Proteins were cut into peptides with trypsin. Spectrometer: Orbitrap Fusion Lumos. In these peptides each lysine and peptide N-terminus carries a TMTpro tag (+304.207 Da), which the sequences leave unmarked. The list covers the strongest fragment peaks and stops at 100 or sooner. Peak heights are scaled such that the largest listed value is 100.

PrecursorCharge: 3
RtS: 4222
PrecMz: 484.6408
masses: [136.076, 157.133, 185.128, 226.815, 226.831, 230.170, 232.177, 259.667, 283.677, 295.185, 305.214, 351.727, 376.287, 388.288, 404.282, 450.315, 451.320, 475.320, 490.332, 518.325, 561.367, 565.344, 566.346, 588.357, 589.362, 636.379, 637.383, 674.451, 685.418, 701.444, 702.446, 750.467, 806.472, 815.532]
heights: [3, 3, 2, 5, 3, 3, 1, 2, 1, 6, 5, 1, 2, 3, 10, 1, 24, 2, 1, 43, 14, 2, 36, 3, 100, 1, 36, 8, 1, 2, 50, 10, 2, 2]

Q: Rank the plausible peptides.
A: VNALLADK 99%

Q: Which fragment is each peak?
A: {"y1": 451.320, "y2": 566.346, "y2^2": 283.677, "y3": 637.383, "y4": 750.467, "b1": 404.282, "b2": 518.325, "b3": 589.362, "b4": 702.446, "b5": 815.532, "b4-NH3": 685.418, "a1": 376.287, "a2": 490.332, "a3": 561.367, "a4": 674.451, "internal AL-CO": 157.133, "internal AL": 185.128, "whole tag": 305.214}